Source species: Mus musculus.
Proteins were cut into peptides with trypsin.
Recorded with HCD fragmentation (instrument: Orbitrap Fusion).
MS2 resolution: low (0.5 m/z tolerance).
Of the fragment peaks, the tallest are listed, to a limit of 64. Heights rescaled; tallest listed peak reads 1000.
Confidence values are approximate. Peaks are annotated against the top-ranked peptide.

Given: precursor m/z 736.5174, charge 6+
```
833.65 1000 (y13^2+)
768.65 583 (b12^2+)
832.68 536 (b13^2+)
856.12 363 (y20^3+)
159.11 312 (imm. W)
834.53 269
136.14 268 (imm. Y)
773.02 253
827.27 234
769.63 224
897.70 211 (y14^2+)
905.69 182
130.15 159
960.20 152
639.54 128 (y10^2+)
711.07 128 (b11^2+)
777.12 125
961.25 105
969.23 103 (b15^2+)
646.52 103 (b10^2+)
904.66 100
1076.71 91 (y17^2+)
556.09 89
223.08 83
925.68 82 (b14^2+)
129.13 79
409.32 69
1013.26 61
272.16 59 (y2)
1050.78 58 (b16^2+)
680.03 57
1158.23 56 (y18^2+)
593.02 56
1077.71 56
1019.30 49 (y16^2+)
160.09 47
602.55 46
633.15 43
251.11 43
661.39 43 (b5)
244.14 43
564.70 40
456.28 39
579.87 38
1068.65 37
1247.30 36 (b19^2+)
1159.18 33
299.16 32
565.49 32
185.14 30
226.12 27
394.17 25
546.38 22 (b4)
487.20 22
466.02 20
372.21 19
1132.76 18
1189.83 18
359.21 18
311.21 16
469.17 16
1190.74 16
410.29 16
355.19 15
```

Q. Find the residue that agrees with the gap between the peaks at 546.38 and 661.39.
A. The gap is 115.01, which matches aspartate (D), residue mass 115.03.

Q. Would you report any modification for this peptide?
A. Modifications to report: none.

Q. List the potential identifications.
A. LRFEDRIPTYEDQWSYYDDKQPYQPRPFENQHPR
Confidence in the match: 0.99